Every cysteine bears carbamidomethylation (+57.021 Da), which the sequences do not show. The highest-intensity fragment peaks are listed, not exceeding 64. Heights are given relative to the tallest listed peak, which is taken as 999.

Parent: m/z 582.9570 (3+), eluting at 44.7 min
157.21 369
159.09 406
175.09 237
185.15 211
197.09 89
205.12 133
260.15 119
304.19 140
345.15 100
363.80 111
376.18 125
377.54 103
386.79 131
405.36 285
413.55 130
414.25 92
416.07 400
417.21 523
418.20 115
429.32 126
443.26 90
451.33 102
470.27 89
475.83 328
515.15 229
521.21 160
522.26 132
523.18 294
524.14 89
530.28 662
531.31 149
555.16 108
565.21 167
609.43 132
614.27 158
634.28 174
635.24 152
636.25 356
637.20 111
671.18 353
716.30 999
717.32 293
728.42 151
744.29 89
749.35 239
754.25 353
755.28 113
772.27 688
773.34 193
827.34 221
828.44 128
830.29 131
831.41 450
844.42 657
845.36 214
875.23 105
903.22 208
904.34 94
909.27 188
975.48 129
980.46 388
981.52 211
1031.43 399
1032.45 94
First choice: NREDVGTMQWLLER [confident, 99%]
Chemical formula: C74H119N23O24S; Theoretical neutral mass: 1745.8519 Da; Error: -1.6 ppm; Explained intensity: 48%; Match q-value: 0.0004; Protein match: Storkhead-box protein 2 (STOX2, Q9P2F5); Location: 795-808; Taxon: Homo sapiens; Precursor neutral mass: 1745.849 Da
Fragment assignments: 716.30 is y5, 772.27 is b7, 530.28 is y4, 844.42 is y6, 417.21 is y3, 159.09 is immonium W, 1031.43 is b9, 671.18 is b6, 717.32 is y5 iso1, 175.09 is y1, 515.15 is b4, 845.36 is y6 iso1, 773.34 is b7 iso1, 614.27 is b5, 531.31 is y4 iso1, 304.19 is y2, 609.43 is b10 2+, 386.79 is b7 2+, 975.48 is y7, 418.20 is y3 iso1, 1032.45 is b9 iso1, 443.26 is b8-H2O 2+

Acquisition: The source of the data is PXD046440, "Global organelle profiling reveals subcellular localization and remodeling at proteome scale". Species in the dataset: Homo sapiens and Human coronavirus OC43. Experimental condition: strain: HEK293; material: cells. Digestion of the proteins employed trypsin. The instrument was Orbitrap Fusion Lumos, and the fragmentation method was HCD. MS2 resolution: low (0.5 m/z tolerance).